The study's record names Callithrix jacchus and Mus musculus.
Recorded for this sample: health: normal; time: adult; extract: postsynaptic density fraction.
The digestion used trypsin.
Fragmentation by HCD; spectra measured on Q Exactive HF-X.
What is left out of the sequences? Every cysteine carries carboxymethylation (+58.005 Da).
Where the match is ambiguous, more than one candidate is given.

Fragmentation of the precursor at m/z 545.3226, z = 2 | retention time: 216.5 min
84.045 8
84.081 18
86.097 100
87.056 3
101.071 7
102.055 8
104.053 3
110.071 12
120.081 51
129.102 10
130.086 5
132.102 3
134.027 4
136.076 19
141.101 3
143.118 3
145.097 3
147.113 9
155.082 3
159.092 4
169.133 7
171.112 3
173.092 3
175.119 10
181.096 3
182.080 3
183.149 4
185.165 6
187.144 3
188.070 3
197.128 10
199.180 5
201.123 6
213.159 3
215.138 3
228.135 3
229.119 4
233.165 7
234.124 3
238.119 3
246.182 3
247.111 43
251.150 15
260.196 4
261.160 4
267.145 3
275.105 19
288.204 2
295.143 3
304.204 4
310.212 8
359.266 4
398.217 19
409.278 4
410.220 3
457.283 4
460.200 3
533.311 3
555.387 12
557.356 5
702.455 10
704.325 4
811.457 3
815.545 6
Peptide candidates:
1. CLIFPVIVK | 99%
Mods: only the fixed ones; Precursor neutral mass: 1088.631 Da; Residues the ladder does not order: C1-L2, P5-V6
Fragment annotation: imm K-NH3 (84.081), imm L/I (86.097), imm F (120.081), y1-H2O+ (129.102), y1-NH3+ (130.086), a1+ (134.027), y1+ (147.113), internal-PV-CO (169.133), internal-VI-CO (185.165), internal-PV (197.128), internal-VI (213.159), internal-IF-CO (233.165), y2+ (246.182), a2+ (247.111), internal-IF (261.160), b2+ (275.105), internal-PVI (310.212), y3+ (359.266), internal-PVIV (409.278), internal-IFPV (457.283), y5+ (555.387), y6+ (702.455), y7+ (815.545)